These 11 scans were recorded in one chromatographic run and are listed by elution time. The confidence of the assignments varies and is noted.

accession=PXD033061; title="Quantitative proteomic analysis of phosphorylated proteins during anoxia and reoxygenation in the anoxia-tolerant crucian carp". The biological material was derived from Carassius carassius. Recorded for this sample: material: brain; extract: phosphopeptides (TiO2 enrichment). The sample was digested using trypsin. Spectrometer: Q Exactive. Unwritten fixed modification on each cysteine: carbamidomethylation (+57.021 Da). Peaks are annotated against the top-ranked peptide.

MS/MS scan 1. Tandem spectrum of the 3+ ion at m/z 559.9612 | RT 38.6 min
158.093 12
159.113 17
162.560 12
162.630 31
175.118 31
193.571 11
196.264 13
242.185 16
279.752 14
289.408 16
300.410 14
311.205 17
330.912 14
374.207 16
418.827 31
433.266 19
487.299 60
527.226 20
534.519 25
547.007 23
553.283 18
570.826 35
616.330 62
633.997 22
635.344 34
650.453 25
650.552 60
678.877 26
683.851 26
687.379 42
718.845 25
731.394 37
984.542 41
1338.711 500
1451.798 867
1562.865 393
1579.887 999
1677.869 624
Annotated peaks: 158.093 y1-17 | 175.118 y1 | 242.185 b2 | 311.205 b3-98 | 487.299 y4 | 570.826 y10^2 | 635.344 y11^2 | 687.379 y6 | 718.845 y12^2 | 984.542 y9 | 1338.711 y12-98 | 1451.798 y13-98 | 1677.869 prec
Suggested sequence: KLS[Phospho]ERPTVAELQAR
Confidence: 0.99

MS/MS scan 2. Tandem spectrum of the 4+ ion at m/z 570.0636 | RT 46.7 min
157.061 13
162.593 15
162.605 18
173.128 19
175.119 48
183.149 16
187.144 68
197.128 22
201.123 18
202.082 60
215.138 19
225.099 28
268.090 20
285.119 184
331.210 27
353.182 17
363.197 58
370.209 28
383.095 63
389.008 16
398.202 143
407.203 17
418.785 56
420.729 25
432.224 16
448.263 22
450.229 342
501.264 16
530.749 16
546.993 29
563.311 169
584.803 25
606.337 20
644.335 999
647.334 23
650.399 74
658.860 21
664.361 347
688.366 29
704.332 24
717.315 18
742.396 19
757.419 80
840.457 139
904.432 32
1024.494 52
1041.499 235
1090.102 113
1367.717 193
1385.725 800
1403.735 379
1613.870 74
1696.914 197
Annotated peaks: 173.128 a2 | 175.119 y1 | 187.144 int(LT-28) | 197.128 int(LT-18) | 201.123 b2 | 215.138 int(LT) | 225.099 int(HS) | 363.197 y3 | 432.224 y4-18 | 450.229 y4 | 563.311 y5 | 606.337 b11-18^2 | 647.334 y6-17 | 658.860 b12^2 | 664.361 y6 | 1385.725 b13-18 | 1403.735 b13 | 1613.870 b15 | 1696.914 b16-18
Suggested sequence: LSLHSSPRHLTSSPITLSTSR
Confidence: 0.90

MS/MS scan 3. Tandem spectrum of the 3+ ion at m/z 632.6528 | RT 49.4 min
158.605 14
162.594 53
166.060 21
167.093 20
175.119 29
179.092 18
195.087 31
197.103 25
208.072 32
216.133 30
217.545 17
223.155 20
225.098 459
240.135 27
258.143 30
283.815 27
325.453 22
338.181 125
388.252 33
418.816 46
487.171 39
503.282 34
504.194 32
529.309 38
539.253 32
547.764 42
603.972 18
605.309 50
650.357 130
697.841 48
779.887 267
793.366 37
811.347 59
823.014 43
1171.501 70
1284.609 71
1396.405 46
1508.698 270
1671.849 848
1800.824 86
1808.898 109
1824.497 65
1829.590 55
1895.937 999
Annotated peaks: 197.103 a2 | 225.098 b2 | 258.143 y2-17 | 338.181 b3 | 388.252 y3 | 503.282 y4 | 539.253 b9-17^2 | 547.764 b9^2 | 779.887 y13^2 | 1508.698 b13 | 1671.849 y14 | 1808.898 y15 | 1895.937 prec
Suggested sequence: SHIEIERDNLADDLQK
Confidence: 0.90

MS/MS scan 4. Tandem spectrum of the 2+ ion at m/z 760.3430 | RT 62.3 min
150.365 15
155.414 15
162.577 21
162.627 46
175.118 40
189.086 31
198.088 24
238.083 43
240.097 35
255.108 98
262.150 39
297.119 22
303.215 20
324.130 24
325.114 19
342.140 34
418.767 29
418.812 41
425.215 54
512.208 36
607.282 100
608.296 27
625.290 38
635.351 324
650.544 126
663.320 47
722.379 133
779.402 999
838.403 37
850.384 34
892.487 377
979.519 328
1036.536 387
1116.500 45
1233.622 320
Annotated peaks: 175.118 y1 | 189.086 b2 | 262.150 y2 | 425.215 y3 | 635.351 y5 | 722.379 y6 | 779.402 y7 | 892.487 y8 | 979.519 y9 | 1036.536 y10 | 1233.622 y12-98
Suggested sequence: STS[Phospho]QGSIGSPIYSR
Confidence: 0.98

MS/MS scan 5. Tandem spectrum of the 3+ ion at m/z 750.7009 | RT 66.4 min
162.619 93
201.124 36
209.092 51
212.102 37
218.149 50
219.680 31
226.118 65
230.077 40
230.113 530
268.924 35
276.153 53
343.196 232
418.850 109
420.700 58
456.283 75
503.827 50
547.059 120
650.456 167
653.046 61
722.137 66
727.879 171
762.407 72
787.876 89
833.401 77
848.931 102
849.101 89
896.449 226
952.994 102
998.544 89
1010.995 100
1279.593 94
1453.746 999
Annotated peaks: 201.124 y2-17 | 212.102 b2-18 | 218.149 y2 | 230.113 b2 | 343.196 b3 | 456.283 b4 | 787.876 b15^2 | 848.931 y17-98^2 | 998.544 y9 | 1010.995 y19^2 | 1453.746 y14
Suggested sequence: TQILSSS[Phospho]PPSSSPPKLTEDAK
Confidence: 0.30
Also possible: TQILSSSPPSSS[Phospho]PPKLTEDAK (0.25); TQILS[Phospho]SSPPSSSPPKLTEDAK (0.15); TQILSS[Phospho]SPPSSSPPKLTEDAK (0.05); another sequence or form (0.25)

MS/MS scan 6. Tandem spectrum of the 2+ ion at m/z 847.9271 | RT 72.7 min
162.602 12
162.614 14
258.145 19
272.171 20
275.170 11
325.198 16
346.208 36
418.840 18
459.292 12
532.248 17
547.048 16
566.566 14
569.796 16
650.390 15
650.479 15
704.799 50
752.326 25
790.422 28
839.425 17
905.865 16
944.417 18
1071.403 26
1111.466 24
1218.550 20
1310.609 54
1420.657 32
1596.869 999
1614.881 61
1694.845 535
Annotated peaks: 258.145 y2-17 | 275.170 y2 | 325.198 b3-98 | 346.208 y3 | 459.292 y4 | 569.796 b10-98^2 | 839.425 prec-17^2 | 1218.550 b10-18 | 1420.657 b12 | 1694.845 prec
Suggested sequence: RVS[Phospho]QEVNLETLAQK
Confidence: 0.80
Also possible: RVSQEVNLET[Phospho]LAQK (0.10)

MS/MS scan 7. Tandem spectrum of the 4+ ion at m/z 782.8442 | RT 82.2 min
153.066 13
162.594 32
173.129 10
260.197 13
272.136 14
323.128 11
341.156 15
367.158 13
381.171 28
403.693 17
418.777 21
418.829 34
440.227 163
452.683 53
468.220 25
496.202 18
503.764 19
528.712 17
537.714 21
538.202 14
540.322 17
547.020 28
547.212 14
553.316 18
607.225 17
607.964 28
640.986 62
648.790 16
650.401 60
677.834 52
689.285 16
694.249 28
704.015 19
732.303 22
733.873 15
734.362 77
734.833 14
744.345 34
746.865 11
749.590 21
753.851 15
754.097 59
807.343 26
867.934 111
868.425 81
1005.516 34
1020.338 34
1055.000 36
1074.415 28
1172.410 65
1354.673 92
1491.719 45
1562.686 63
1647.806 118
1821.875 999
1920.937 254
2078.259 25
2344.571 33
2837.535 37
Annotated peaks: 260.197 y2 | 272.136 b2 | 341.156 b3-98 | 440.227 b4-98 | 538.202 b4 | 607.225 b5-98 | 607.964 y16^3 | 640.986 y17^3 | 677.834 y11^2 | 694.249 b6-98 | 807.343 b7-98 | 867.934 y15^2 | 1005.516 y8 | 1020.338 b8 | 1055.000 y19^2 | 1354.673 y11 | 1491.719 y12 | 1647.806 y14 | 1821.875 y16 | 1920.937 y17
Suggested sequence: RDS[Phospho]VS[Phospho]SLDSTVSSGVHPDHPEQYEVIK
Confidence: 0.70
Also possible: RDS[Phospho]VSS[Phospho]LDSTVSSGVHPDHPEQYEVIK (0.30)

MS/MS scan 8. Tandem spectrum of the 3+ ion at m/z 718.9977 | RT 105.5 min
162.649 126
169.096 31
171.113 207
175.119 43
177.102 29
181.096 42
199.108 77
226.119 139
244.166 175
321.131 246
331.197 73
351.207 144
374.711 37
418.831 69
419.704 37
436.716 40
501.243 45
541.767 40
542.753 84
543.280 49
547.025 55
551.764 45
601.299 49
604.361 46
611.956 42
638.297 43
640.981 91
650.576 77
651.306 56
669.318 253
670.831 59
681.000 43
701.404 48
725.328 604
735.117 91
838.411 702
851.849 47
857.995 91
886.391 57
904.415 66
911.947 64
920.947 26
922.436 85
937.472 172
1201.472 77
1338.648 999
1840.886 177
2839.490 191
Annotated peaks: 171.113 a2 | 181.096 b2-18 | 199.108 b2 | 226.119 int(PQ) | 244.166 y2 | 331.197 y3 | 419.704 y7^2 | 638.297 y5 | 651.306 b7-18 | 669.318 b7 | 725.328 y6 | 838.411 y7 | 922.436 b10-98 | 937.472 y8 | 1201.472 b12-17
Suggested sequence: TPPQTGSPSS[Phospho]PTVLSCFSPK
Confidence: 0.65
Also possible: TPPQTGSPS[Phospho]SPTVLSCFSPK (0.20); another sequence or form (0.15)

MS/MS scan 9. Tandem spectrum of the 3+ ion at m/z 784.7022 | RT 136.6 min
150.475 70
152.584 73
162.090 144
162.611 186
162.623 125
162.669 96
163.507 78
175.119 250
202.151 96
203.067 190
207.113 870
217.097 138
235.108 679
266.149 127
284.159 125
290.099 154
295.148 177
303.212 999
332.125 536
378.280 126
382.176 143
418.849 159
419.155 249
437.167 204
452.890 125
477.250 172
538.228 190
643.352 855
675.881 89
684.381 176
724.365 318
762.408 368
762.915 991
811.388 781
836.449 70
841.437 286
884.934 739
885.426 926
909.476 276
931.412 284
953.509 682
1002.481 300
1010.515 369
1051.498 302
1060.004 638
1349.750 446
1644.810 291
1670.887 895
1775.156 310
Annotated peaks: 175.119 y1 | 203.067 int(SD) | 207.113 a2 | 217.097 b2-18 | 235.108 b2 | 266.149 int(SPV-18) | 284.159 int(SPV) | 290.099 int(SDS) | 303.212 y2 | 332.125 b3-18 | 382.176 int(SFF) | 419.155 b4-18 | 437.167 b4 | 643.352 y5 | 724.365 y12^2 | 762.408 y14-98^2 | 811.388 y14^2 | 884.934 y15^2 | 909.476 y16-98^2 | 953.509 y8-98 | 1010.515 y18-98^2 | 1051.498 y8 | 1349.750 y12-98 | 1670.887 y15-98
Suggested sequence: FSDSFFSSPVSLIQS[Phospho]PQDKR
Confidence: 0.90

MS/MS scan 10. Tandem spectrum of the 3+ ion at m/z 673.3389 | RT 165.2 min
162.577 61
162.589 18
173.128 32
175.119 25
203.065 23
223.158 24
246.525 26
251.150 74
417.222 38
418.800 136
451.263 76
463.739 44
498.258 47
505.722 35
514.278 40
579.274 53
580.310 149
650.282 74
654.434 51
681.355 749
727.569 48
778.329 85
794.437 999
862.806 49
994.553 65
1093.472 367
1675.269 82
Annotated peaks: 175.119 y1 | 203.065 int(DS) | 223.158 a2 | 251.150 b2 | 417.222 b4-98 | 451.263 y3 | 463.739 b9-98^2 | 514.278 b5-98 | 580.310 y4 | 681.355 y5 | 778.329 b7-18 | 794.437 y6 | 994.553 y8 | 1093.472 b10-18
Suggested sequence: HLPS[Phospho]PPSLDSIITEYLR
Confidence: 0.90
Also possible: HLPSPPS[Phospho]LDSIITEYLR (0.05)

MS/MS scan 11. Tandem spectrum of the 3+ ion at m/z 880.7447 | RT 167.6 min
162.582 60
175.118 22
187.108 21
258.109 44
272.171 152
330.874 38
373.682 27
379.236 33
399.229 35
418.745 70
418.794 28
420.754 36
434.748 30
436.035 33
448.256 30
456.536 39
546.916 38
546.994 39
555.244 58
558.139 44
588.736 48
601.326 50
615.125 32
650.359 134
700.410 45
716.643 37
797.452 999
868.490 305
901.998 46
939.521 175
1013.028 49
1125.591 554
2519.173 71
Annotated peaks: 175.118 y1 | 187.108 int(SV) | 258.109 int(GEA) | 272.171 y2 | 379.236 int(PPAL) | 399.229 y7^2 | 434.748 y8^2 | 558.139 b5 | 601.326 y5 | 700.410 y6 | 797.452 y7 | 868.490 y8 | 901.998 y18^2 | 939.521 y9 | 1125.591 y11
Suggested sequence: SS[Phospho]SSEIS[Phospho]PPALSVIGEAAPVSLEPR
Confidence: 0.25
Also possible: SSS[Phospho]SEIS[Phospho]PPALSVIGEAAPVSLEPR (0.20); S[Phospho]SSSEIS[Phospho]PPALSVIGEAAPVSLEPR (0.20); SSSS[Phospho]EIS[Phospho]PPALSVIGEAAPVSLEPR (0.15); another sequence or form (0.20)